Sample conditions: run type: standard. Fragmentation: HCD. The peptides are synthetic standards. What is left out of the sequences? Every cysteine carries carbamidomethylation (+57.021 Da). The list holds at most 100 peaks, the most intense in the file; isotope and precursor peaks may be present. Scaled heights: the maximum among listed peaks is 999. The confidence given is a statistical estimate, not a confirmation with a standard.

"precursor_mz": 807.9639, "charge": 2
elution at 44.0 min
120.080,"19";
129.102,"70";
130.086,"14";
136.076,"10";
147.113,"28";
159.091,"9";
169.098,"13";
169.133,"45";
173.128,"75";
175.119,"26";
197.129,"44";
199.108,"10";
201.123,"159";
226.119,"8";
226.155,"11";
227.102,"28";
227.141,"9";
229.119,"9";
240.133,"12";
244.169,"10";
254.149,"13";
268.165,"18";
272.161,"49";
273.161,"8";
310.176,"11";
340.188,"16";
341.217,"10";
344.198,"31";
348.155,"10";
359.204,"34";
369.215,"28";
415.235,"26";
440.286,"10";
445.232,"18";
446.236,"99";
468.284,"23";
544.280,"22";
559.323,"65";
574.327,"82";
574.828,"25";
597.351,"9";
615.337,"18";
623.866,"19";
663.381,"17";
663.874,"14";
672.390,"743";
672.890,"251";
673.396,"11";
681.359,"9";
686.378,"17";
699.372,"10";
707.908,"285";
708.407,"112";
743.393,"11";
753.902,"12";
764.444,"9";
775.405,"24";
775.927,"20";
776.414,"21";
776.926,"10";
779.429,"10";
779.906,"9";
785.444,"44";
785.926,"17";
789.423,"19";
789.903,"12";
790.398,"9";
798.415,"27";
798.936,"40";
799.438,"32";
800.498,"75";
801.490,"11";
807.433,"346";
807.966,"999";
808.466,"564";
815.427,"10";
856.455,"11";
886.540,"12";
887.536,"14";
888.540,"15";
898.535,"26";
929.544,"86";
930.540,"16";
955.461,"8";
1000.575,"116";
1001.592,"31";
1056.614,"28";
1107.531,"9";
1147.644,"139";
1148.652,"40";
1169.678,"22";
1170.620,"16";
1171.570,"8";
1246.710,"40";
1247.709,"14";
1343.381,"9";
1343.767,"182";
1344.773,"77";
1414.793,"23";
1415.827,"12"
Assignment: SLAPVFAEKLISPSR
Match probability: 99%
Molecular formula: C74H123N19O21
Calculated mass: 1613.9141 Da
Precursor mass error: -0.5 ppm
Intensity explained: 81%
Backbone bonds with an ion: 12 of 14
Assigned peaks:
mz,ion
120.080,imm(F)
169.098,internal AP
169.133,internal PV-CO
173.128,a2
175.119,y1
197.129,internal PV
201.123,b2
244.169,a3
254.149,b3-H2O
268.165,internal APV
272.161,b3
341.217,a4
344.198,internal PVF
348.155,internal FAE
359.204,y3
369.215,b4
415.235,internal APVF
440.286,a5
446.236,y4
468.284,b5
544.280,internal PVFAE
559.323,y5
574.327,y10²⁺
574.828,y10²⁺ M+1
597.351,b6-H2O
615.337,y11-NH3²⁺
623.866,y11²⁺
663.381,y12-H2O²⁺
663.874,y12-NH3²⁺
672.390,y12²⁺
672.890,y12²⁺ M+1
673.396,y12²⁺ M+2
686.378,b7
707.908,y13²⁺
708.407,y13²⁺ M+1
764.444,y14²⁺
800.498,y7
807.966,precursor²⁺
808.466,precursor²⁺ M+1
815.427,b8
929.544,y8
930.540,y8 M+1
1000.575,y9
1056.614,b10
1147.644,y10
1148.652,y10 M+1
1169.678,b11
1246.710,y11
1247.709,y11 M+1
1343.767,y12
1344.773,y12 M+1
1414.793,y13